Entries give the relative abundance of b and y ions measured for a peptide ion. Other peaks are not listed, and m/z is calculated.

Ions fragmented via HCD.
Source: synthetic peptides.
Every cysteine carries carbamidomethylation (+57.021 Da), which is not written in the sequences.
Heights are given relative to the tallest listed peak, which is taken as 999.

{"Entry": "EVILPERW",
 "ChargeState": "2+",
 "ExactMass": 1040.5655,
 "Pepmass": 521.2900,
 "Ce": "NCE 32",
 "masses": [229.118, 294.150, 342.202, 350.692, 361.198, 490.241, 587.294, 700.378, 813.462],
 "heights": [230, 120, 90, 20, 40, 30, 999, 310, 350],
 "assignment": ["b2", "y4 2+", "b3", "y5 2+", "y2", "y3", "y4", "y5", "y6"]}

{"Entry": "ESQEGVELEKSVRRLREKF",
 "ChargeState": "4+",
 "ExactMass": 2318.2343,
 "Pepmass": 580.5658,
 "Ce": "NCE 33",
 "masses": [166.086, 217.082, 294.181, 345.140, 440.274, 520.983, 563.997, 580.979, 597.020, 616.027, 659.041, 659.907, 701.727, 724.428, 730.738, 780.970, 845.492, 923.536, 988.058],
 "heights": [40, 20, 20, 70, 70, 120, 170, 220, 90, 969, 999, 70, 110, 100, 290, 90, 130, 120, 90],
 "assignment": ["y1", "b2", "y2", "b3", "y10 3+", "y12 3+", "y13 3+", "b15 3+", "y14 3+", "y15 3+", "y16 3+", "y10 2+", "y17 3+", "y11 2+", "y18 3+", "y12 2+", "y13 2+", "y15 2+", "y16 2+"]}

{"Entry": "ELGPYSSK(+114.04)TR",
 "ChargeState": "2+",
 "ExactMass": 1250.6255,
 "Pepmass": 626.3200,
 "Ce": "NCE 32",
 "masses": [175.119, 243.134, 276.167, 300.155, 428.220, 476.746, 505.257, 518.305, 561.799, 605.337, 692.369, 734.336, 855.432, 952.485, 1009.506],
 "heights": [50, 50, 80, 10, 30, 509, 300, 120, 20, 430, 999, 20, 480, 280, 559],
 "assignment": ["y1", "b2", "y2", "b3", "y6 2+", "y7 2+", "y8 2+", "y3", "y9 2+", "y4", "y5", "b7", "y6", "y7", "y8"]}